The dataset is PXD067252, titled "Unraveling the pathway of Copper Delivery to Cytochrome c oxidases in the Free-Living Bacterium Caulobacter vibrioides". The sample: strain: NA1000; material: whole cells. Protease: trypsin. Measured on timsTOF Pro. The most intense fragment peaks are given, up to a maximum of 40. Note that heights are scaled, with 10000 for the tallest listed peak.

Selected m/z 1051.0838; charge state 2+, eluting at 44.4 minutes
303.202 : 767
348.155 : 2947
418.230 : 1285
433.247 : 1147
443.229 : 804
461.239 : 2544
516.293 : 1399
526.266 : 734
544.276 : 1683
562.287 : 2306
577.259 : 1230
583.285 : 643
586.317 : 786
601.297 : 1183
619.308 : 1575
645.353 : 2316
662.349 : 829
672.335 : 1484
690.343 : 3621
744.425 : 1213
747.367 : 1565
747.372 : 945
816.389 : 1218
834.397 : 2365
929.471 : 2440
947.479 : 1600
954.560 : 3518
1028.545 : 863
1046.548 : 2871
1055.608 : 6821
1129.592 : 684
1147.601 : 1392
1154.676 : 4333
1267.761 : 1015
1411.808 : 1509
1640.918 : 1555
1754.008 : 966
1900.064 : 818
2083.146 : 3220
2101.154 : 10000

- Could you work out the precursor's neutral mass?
  (m/z − 1.00728) × 2 = 2100.153 Da.

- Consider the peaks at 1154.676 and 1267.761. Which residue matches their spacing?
  A residue mass of 113.084, that of leucine or isoleucine (L/I), matches the observed gap of 113.085.

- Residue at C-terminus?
  K (lysine).

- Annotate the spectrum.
  y(3) at 303.202 | b(3) at 348.155 | y(4) at 418.230 | a(4) at 433.247 | b(4)-18 at 443.229 | b(4) at 461.239 | b(5)-18 at 544.276 | b(5) at 562.287 | b(6)-18 at 601.297 | b(6) at 619.308 | y(6) at 645.353 | a(7) at 662.349 | b(7)-18 at 672.335 | b(7) at 690.343 | y(7) at 744.425 | b(8) at 747.367 | b(9)-18 at 816.389 | b(9) at 834.397 | b(10)-18 at 929.471 | b(10) at 947.479 | y(9) at 954.560 | b(11)-18 at 1028.545 | b(11) at 1046.548 | y(10) at 1055.608 | b(12)-18 at 1129.592 | b(12) at 1147.601 | y(11) at 1154.676 | y(12) at 1267.761 | y(14) at 1411.808 | y(17) at 1640.918 | y(18) at 1754.008 | precursor at 2101.154

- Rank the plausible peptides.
  EAFITGAGSLVTPIVQVDGVK
Confidence: almost certain

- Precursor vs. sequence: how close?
  The error is +3.0 ppm relative to the theoretical m/z of 1051.0806.

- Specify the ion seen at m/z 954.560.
  The peak at m/z 954.560 is y(9): the last 9 residues (PIVQVDGVK), charge 1+.

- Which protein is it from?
  Probable branched-chain-amino-acid aminotransferase (CCNA_01818, A0A0H3CAD9), residues 241 to 261.

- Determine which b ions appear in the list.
  b3, b4, b5, b6, b7, b8, b9, b10, b11 and b12.